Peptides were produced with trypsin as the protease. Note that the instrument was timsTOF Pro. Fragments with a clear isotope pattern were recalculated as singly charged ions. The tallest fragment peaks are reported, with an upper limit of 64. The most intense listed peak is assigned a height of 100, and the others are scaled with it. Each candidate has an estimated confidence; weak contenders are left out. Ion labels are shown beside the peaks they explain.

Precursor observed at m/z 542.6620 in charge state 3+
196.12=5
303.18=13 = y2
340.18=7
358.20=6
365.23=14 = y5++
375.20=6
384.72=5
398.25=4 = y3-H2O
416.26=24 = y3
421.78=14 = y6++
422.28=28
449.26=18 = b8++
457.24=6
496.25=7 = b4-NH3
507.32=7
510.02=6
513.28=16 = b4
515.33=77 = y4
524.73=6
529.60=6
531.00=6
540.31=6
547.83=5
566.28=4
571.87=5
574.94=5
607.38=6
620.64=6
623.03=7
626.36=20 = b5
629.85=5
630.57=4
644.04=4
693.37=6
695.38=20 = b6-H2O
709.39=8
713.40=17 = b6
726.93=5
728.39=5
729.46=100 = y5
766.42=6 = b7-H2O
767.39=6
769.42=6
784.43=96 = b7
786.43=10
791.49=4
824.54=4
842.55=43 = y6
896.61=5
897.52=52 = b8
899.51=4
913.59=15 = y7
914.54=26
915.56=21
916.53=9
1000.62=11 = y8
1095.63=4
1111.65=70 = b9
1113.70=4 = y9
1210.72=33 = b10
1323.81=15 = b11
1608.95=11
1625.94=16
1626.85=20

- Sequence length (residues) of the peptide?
  Number of residues: 13.

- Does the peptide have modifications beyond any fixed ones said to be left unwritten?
  Yes, the peptide is modified: hydroxyisobutyrylation on K9.

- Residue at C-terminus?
  Arginine, i.e. R.

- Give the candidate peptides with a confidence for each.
  KQQQLSALK[hydroxyisobutyryl]VLQR (fairly confident, 90%)

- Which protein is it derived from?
  Myosin-10 (Myh10, Q61879), residues 809 to 821.